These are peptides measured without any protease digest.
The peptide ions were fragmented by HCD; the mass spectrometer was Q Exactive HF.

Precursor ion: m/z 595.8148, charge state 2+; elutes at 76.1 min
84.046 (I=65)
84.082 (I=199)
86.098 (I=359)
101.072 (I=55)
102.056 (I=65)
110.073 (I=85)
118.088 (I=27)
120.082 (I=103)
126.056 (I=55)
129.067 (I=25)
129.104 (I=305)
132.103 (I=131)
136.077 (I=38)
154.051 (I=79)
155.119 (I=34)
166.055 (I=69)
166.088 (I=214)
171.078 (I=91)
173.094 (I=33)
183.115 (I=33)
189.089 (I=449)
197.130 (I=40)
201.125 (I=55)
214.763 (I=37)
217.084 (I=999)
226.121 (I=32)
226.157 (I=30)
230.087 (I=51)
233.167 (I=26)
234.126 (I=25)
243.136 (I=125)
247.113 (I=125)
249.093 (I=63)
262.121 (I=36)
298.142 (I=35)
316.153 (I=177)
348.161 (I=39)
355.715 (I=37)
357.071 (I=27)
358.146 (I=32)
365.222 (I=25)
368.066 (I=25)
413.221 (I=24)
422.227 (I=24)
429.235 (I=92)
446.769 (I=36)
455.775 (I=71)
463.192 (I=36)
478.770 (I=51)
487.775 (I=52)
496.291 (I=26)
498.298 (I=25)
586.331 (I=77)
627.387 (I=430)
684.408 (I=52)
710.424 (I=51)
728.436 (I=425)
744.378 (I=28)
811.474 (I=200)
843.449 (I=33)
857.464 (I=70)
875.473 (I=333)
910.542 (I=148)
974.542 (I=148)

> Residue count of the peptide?
10 amino acid residues.

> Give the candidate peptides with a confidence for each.
SEVM[Oxidation]TPRIEL
Confidence in the match: 0.99
Also possible: none found

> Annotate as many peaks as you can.
y1 132.10; y5 627.39; y6 728.44; y7 875.47; y8 974.54; y8²⁺ 487.78; b2 217.08; b3 316.15; b4 463.19; y2-H2O 243.14; y6-H2O 710.42; y6-H2O²⁺ 355.72; y7-CH4SO 811.47; y7-H2O 857.46; y7-H2O²⁺ 429.24; y8-CH4SO 910.54; y8-CH4SO²⁺ 455.78; y8-H2O²⁺ 478.77; b3-H2O 298.14; a2 189.09; internal VM[Oxidation] 247.11; internal M[Oxidation]T 249.09; internal VM[Oxidation]T 348.16; internal PRIE 496.29; imm E-H2O 84.05; imm L/I 86.10; imm E 102.06

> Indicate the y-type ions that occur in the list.
y1, y5, y6, y7 and y8.

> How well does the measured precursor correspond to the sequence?
+11.6 ppm, based on a calculated m/z of 595.8079.

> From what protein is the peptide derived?
Inosine-5'-monophosphate dehydrogenase 1 (IMPDH1, P20839), residues 176 to 185.